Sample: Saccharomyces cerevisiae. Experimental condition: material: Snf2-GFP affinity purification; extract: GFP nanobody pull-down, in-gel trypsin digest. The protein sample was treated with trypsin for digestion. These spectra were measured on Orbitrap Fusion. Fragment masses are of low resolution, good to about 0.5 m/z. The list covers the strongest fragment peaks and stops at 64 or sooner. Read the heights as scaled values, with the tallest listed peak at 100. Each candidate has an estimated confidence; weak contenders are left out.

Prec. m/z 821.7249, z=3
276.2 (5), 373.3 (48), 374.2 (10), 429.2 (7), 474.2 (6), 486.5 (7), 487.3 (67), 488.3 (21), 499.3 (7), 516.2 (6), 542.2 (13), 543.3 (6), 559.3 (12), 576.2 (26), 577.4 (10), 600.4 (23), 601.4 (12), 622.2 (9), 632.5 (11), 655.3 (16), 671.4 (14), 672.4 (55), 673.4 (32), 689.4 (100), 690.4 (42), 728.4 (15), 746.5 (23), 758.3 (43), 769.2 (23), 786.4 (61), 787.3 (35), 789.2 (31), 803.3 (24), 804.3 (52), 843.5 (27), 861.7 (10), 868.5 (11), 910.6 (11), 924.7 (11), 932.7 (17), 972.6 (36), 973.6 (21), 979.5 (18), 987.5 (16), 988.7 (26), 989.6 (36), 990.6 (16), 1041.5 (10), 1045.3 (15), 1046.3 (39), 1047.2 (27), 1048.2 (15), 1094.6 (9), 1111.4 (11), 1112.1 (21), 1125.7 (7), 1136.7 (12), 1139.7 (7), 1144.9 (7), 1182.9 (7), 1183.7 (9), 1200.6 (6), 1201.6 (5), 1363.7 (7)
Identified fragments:
* 276.2 = y2
* 373.3 = y3
* 487.3 = y4
* 600.4 = y5
* 728.4 = y6
* 843.5 = y7
* 972.6 = y8
* 1200.6 = y10
* 910.6 = y15^2
* 979.5 = y16^2
* 1111.4 = y18^2
* 987.5 = b8
* 632.5 = b10^2
* 746.5 = b12^2
* 868.5 = b14^2
* 932.7 = b15^2
* 622.2 = b15^3
* 1046.3 = b17^2
* 1094.6 = b18^2
* 374.2 = y3 iso1
* 488.3 = y4 iso1
* 973.6 = y8 iso1
* 1201.6 = y10 iso1
Peptide call: KIC(triox)NHPFVFEEVEDQINPTR, 85%
Modifications: trioxidation on C3
Molecular formula: C107H163N29O36S
Calculated mass: 2462.1536 Da
Explained intensity: 34%
Protein: Transcription regulatory protein SNF2 (SNF2, P22082)
Protein positions: 1057-1076
Order taken from the database: K1-I2, C3-N4, P6-V8, F9-E10, E11-V12, T19-R20